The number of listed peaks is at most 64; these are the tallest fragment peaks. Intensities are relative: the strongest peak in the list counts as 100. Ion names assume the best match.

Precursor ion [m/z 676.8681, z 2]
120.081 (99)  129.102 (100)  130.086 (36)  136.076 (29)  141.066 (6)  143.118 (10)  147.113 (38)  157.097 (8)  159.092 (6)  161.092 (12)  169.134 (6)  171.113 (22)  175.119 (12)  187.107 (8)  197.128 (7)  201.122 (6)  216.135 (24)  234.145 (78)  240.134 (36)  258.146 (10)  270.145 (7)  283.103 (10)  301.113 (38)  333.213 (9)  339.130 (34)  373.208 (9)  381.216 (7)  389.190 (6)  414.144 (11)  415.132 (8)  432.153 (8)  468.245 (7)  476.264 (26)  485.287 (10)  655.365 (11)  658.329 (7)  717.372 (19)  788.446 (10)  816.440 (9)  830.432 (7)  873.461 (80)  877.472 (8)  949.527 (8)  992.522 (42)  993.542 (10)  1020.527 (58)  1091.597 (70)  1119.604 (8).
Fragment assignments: 147.113 is y1 +K | 234.145 is y2 +S | 333.213 is y3 +V | 877.472 is y9 | 157.097 is b1 +[Carbamyl]-L | 476.264 is b3 +YR | 717.372 is b6 +PGS | 816.440 is b7 +V | 873.461 is b8 +G | 1020.527 is b9 +F | 1119.604 is b10 +V | 130.086 is y1-NH3 | 216.135 is y2-H2O | 129.102 is a1 | 788.446 is a7 | 1091.597 is a10 | 187.107 is int(SV) | 120.081 is imm. F | 136.076 is imm. Y
Suggested sequence: [Carbamyl]-LYRPGSVGFVSK (good)
Modifications: carbamylation on the N-terminus | Formula: C62H97N17O17 | Precursor neutral mass: 1351.722 Da

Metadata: Source species: Arabidopsis thaliana. Sample conditions: material: seedlings; time: 10 days growth; medium: liquid half-strength Murashige and Skoog with 1% sucrose; extract: microsomal fraction, anti-GFP immunoprecipitation. The sample was digested using trypsin. Note that the data were acquired on Q Exactive HF with HCD fragmentation.